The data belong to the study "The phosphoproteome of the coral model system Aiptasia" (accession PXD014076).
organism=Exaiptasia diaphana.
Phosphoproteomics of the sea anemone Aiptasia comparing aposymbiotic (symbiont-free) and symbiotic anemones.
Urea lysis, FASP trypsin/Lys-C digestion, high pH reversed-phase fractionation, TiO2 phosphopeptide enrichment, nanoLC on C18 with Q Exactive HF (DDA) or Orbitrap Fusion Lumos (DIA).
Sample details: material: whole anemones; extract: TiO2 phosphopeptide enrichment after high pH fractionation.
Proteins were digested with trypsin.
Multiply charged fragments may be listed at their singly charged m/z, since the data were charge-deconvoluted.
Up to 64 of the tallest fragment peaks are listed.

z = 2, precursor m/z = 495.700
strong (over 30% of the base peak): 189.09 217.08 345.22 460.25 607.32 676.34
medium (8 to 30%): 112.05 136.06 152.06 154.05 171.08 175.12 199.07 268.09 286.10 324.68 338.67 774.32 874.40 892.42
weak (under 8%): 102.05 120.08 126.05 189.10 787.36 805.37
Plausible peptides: {"SES[Phospho]FDGLR": 0.99}
Modified residues: phosphorylation on S3; Formula: C38H60N11O18P; Matched intensity: 72%; Backbone bonds with an ion: 5 of 7; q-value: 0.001; Protein: HECT-type E3 ubiquitin transferase (A0A913Y1G1); Measured neutral mass: 989.385 Da; Order not fixed by the main ion series: S1-E2, G6-L7
Peaks accounted for:
- 676.34: y6-98
- 189.09: a2
- 345.22: y3
- 460.25: y4
- 217.08: b2
- 607.32: y5
- 774.32: y6
- 338.67: y6-98^2+
- 286.10: b3-98
- 199.07: b2-18
- 175.12: y1
- 120.08: Imm-F
- 102.05: Imm-E